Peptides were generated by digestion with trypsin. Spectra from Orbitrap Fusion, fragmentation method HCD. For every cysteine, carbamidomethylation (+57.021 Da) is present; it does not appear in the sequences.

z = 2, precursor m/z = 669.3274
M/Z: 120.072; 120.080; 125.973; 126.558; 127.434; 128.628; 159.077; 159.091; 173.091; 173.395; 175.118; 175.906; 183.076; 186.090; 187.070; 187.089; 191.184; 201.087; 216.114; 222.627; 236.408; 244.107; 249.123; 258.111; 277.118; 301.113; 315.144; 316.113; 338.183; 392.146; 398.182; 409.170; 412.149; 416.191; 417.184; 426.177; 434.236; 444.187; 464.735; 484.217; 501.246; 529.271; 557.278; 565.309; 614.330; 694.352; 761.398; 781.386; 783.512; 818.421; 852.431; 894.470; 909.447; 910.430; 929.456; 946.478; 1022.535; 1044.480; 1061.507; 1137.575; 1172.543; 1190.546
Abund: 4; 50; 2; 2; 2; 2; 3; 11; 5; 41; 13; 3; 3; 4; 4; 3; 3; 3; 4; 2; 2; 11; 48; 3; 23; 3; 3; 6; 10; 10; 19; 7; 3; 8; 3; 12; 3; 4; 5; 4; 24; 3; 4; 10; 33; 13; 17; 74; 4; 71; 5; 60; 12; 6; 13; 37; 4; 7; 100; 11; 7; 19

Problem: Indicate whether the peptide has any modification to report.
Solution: The answer is no.

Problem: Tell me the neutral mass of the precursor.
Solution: Mass (neutral) 1336.640 Da, computed as (m/z − 1.00728) × 2.

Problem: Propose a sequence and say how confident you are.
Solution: EAGWLSEYNIR
Certainty: 0.99

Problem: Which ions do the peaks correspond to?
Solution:
781.386	y6
894.470	y7
175.118	y1
694.352	y5
426.177	b4-H2O
159.091	Imm-W
1137.575	y9
565.309	y4
416.191	a4
173.091	a2
444.187	b4
557.278	b5
183.076	b2-H2O
201.087	b2
258.111	b3
315.144	int. AGW